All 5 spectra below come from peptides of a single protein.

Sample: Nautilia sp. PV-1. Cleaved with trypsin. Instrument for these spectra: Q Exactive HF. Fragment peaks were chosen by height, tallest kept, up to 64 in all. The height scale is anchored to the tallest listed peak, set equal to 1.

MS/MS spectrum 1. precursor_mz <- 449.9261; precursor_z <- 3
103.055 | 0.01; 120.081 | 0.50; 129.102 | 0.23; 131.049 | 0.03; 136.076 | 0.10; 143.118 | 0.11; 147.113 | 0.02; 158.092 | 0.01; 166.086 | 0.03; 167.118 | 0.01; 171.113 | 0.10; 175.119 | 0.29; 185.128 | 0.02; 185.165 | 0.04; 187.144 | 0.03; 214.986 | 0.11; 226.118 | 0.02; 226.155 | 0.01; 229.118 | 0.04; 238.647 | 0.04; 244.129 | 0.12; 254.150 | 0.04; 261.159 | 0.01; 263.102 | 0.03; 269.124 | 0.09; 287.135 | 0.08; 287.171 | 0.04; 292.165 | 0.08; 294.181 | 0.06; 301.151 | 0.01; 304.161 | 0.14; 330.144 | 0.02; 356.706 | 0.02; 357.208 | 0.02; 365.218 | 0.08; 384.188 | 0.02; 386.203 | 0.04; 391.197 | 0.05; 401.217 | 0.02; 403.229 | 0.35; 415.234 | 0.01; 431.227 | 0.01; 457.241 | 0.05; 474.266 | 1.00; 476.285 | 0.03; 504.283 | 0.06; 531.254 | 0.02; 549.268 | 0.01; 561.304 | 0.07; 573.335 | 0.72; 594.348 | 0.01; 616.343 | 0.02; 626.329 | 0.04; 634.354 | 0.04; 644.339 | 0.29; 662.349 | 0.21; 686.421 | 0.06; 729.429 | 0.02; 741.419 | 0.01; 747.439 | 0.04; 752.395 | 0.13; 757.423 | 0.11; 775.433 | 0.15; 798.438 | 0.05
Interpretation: KDFIGTIVAVER
ID confidence: 99%
Peak labels: 474.266 = y4 | 573.335 = y5 | 120.081 = immonium F | 403.229 = y3 | 644.339 = b6-H2O | 175.119 = y1 | 662.349 = b6 | 775.433 = b7 | 304.161 = y2 | 244.129 = b2 | 143.118 = internal IG-CO | 757.423 = b7-H2O | 171.113 = internal IG | 287.135 = y2-NH3 | 561.304 = b5 | 686.421 = y6 | 504.283 = b4 | 391.197 = b3 | 457.241 = y4-NH3 | 747.439 = a7 | 634.354 = a6 | 386.203 = y3-NH3 | 229.118 = internal VE | 287.171 = y5 2+ | 263.102 = internal DF | 476.285 = a4 | 226.118 = b2-H2O | 261.159 = internal FI | 158.092 = y1-NH3

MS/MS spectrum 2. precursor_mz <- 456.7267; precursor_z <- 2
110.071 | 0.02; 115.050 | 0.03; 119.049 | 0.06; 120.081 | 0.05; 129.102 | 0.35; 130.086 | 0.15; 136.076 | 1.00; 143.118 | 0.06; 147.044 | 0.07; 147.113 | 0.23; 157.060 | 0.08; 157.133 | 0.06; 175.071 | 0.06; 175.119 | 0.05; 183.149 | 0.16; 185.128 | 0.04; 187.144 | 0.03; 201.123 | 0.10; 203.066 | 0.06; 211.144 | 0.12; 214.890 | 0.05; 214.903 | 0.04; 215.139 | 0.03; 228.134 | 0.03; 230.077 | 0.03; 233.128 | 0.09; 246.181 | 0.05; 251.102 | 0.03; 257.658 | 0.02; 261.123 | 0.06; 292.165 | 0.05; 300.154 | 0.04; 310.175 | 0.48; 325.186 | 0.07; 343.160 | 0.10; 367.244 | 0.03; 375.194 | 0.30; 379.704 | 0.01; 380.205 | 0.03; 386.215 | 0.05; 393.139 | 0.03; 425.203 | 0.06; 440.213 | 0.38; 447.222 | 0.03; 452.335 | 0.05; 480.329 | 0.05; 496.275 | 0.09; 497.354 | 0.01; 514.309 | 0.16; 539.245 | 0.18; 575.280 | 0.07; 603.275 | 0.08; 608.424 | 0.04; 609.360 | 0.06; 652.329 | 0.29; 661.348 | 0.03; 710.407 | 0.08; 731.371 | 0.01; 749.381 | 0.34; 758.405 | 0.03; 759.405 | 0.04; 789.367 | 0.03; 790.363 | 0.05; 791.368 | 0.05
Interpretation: YPLNDYK
ID confidence: 99%
Peak labels: 136.076 = immonium Y | 310.175 = y2 | 440.213 = internal PLND | 129.102 = y1-H2O | 749.381 = y6 | 375.194 = y6 2+ | 652.329 = y5 | 147.113 = y1 | 539.245 = y4 | 183.149 = internal PL-CO | 130.086 = y1-NH3 | 211.144 = internal PL | 343.160 = internal LND | 233.128 = a2 | 603.275 = b5 | 325.186 = internal PLN | 575.280 = a5 | 261.123 = b2 | 425.203 = y3 | 292.165 = y2-H2O | 230.077 = internal ND | 228.134 = internal LN | 393.139 = internal NDY | 731.371 = y6-H2O

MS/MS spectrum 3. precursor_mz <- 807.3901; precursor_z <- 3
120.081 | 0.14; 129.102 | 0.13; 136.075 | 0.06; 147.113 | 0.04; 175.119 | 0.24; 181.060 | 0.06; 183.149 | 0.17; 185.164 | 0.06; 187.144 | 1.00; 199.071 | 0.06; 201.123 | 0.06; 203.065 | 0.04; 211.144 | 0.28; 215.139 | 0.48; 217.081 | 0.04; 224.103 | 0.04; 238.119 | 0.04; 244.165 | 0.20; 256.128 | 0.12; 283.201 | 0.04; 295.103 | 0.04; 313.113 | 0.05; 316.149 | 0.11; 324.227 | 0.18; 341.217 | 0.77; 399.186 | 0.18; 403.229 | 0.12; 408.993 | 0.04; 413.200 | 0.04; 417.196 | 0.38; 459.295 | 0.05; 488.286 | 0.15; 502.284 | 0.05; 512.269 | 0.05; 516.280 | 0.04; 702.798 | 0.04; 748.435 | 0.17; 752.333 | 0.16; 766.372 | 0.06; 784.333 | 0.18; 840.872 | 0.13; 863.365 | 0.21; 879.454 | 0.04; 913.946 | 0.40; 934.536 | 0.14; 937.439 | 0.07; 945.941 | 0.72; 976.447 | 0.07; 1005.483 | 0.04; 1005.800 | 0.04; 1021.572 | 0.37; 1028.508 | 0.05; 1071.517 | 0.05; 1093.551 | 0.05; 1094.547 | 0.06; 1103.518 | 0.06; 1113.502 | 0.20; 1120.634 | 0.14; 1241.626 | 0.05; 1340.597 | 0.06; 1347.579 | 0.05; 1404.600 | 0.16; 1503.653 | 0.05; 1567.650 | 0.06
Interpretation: TLSDIPLLYGSM[Oxidation]HIC[Carbamidomethyl]QGDLDR
ID confidence: 99%
Peak labels: 187.144 = a2 | 945.941 = y16 2+ | 215.139 = b2 | 913.946 = y16-CH4SO 2+ | 417.196 = b4 | 211.144 = internal IP | 175.119 = y1 | 863.365 = y7 | 1113.502 = y9 | 399.186 = b4-H2O | 784.333 = y13 2+ | 324.227 = internal IPL | 183.149 = internal IP-CO | 752.333 = y13-CH4SO 2+ | 1404.600 = y12 | 840.872 = y14 2+ | 403.229 = y3 | 316.149 = internal LSD | 976.447 = y8 | 937.439 = y16-NH3 2+ | 1567.650 = y13 | 201.123 = internal LS | 1103.518 = y19 2+ | 136.075 = immonium Y | 1340.597 = y12-CH4SO | 1503.653 = y13-CH4SO | 1071.517 = y19-CH4SO 2+ | 512.269 = b5-H2O | 1347.579 = y11 | 702.798 = y12 2+ | 203.065 = internal SD | 413.200 = internal SDIP

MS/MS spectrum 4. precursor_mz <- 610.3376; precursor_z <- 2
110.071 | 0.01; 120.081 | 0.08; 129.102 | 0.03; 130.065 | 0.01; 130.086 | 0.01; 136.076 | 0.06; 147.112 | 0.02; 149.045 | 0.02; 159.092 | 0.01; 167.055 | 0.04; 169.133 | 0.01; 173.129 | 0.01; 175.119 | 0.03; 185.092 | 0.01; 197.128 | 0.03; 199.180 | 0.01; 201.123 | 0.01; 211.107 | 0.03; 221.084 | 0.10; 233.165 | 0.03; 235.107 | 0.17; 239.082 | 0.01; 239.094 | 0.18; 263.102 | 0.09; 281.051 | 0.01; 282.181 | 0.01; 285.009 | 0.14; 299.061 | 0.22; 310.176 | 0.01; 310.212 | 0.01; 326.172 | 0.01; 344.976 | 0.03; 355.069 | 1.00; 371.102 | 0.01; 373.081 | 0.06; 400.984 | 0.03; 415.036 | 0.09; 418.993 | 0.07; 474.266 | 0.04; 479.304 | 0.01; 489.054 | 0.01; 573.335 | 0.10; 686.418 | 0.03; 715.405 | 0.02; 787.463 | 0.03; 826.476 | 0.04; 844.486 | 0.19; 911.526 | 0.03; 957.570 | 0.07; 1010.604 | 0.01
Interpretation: DFIGTIVAVER
ID confidence: 99%
Peak labels: 844.486 = y8 | 235.107 = a2 | 573.335 = y5 | 263.102 = b2 | 120.081 = immonium F | 957.570 = y9 | 474.266 = y4 | 826.476 = y8-H2O | 175.119 = y1 | 787.463 = y7 | 686.418 = y6

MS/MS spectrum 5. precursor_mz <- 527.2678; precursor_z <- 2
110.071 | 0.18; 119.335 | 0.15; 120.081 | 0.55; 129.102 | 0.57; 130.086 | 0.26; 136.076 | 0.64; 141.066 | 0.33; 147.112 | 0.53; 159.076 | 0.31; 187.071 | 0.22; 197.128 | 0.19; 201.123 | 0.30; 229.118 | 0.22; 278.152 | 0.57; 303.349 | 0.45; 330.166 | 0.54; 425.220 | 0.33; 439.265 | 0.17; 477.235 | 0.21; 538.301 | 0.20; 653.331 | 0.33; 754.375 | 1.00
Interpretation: ADITDIFMK
ID confidence: 99%
Peak labels: 754.375 = y6 | 278.152 = y2 | 129.102 = y1-H2O | 120.081 = immonium F | 330.166 = internal DIT | 147.112 = y1 | 653.331 = y5 | 425.220 = y3 | 159.076 = a2 | 201.123 = internal DI-CO | 130.086 = y1-NH3 | 229.118 = internal DI | 187.071 = b2 | 477.235 = internal TDIF | 538.301 = y4

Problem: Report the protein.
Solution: NADH-ubiquinone oxidoreductase (NAMH_1421, B9L625, Nautilia profundicola).

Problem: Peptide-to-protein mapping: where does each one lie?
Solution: KDFIGTIVAVER (227-238), DFIGTIVAVER (228-238), YPLNDYK (334-340), ADITDIFMK (358-366), TLSDIPLLYGSMHICQGDLDR (529-549).

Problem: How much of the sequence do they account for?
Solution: Coverage by residue: 49 of 549 (9%).